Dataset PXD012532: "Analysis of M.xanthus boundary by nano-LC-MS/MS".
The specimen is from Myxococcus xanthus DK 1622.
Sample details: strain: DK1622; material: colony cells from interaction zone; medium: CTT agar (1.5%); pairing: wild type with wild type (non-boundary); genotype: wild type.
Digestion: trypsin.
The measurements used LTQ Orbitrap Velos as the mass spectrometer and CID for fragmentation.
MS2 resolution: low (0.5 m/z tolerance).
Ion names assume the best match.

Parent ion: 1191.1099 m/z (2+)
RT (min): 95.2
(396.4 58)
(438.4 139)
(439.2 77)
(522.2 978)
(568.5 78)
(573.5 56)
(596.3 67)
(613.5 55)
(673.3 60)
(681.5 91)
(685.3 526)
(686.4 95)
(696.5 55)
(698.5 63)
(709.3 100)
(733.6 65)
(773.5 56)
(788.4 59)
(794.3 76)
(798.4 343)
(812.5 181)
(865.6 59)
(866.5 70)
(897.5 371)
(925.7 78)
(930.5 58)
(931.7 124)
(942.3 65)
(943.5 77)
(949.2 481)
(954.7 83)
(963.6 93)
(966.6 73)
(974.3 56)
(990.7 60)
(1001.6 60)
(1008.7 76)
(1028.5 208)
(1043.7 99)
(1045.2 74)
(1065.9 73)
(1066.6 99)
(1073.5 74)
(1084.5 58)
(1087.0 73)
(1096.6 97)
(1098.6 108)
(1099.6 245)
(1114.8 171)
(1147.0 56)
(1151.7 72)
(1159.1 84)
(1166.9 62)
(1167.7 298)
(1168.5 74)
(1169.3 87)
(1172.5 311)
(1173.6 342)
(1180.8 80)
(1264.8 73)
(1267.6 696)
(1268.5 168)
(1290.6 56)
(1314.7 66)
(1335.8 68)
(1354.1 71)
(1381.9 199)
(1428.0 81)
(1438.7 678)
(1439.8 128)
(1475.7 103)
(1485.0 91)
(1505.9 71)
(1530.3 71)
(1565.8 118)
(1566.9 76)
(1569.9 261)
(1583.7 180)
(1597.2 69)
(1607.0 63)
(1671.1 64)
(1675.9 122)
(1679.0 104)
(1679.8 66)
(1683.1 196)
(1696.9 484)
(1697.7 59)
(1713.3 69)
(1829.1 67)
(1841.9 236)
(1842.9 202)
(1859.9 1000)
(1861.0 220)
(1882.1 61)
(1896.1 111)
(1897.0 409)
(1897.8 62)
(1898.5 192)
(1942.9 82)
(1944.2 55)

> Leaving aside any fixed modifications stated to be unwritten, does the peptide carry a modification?
No, none to report.

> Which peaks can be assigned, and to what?
* 1859.9 = b19
* 522.2 = y4
* 1267.6 = y11
* 1438.7 = y13
* 685.3 = y5
* 1696.9 = b18
* 897.5 = y7
* 798.4 = y6
* 1569.9 = y14
* 1099.6 = y9
* 1841.9 = b19-H2O
* 1861.0 = b19 isotope
* 1028.5 = y8
* 812.5 = b9
* 1583.7 = b17
* 1268.5 = y11 isotope
* 1439.8 = y13 isotope
* 1565.8 = b17-H2O
* 1679.0 = b18-H2O
* 686.4 = y5 isotope
* 943.5 = b10
* 794.3 = b9-H2O
* 1335.8 = b15-H2O
* 1697.7 = b18 isotope

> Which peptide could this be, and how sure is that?
1) ALGLGTDAIMGNPAAMVLYPSYR	firm

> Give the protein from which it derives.
PorV/PorQ family protein (MXAN_1424, Q1DCE2), residues 42 to 64.

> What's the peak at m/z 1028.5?
m/z 1028.5 is y8: the last 8 residues (MVLYPSYR), charge 1+.

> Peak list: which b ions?
b9, b10, b17, b18 and b19.